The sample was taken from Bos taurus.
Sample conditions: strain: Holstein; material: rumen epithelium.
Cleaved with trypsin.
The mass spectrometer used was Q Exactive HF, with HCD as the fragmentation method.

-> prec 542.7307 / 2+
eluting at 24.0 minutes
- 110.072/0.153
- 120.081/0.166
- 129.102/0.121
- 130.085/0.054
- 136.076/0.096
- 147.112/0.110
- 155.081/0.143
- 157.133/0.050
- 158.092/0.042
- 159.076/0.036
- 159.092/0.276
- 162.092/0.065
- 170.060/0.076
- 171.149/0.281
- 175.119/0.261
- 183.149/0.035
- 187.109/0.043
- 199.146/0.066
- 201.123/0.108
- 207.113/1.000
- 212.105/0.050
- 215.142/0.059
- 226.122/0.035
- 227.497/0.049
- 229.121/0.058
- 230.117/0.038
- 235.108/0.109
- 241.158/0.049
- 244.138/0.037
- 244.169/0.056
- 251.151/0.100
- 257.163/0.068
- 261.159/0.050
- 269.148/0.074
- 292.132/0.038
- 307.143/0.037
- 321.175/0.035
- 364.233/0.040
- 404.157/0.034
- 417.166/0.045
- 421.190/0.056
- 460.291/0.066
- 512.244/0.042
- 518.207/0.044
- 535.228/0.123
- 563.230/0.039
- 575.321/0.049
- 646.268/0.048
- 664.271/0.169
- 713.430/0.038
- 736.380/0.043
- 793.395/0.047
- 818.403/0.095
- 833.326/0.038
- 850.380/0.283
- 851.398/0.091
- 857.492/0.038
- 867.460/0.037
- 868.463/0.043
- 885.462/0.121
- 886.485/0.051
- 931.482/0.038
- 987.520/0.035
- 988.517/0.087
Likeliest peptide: SFWENNC(cam)K - 99%
Mods: carbamidomethylation on C7
Molecular formula: C47H65N13O15S
Monoisotopic mass: 1083.4444 Da
Bonds covered: 6 of 7
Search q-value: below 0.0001
Order not fixed by the main ion series: S1-F2
Peak annotations:
120.081: imm. F
129.102: y1-H2O+
130.085: y1-NH3+
147.112: y1+
159.092: imm. W
207.113: a2+
235.108: b2+
307.143: y2+
404.157: y3-NH3+
417.166: y6-NH3++
421.190: b3+
518.207: y4-NH3+
535.228: y4+
664.271: b5+
833.326: y6-NH3+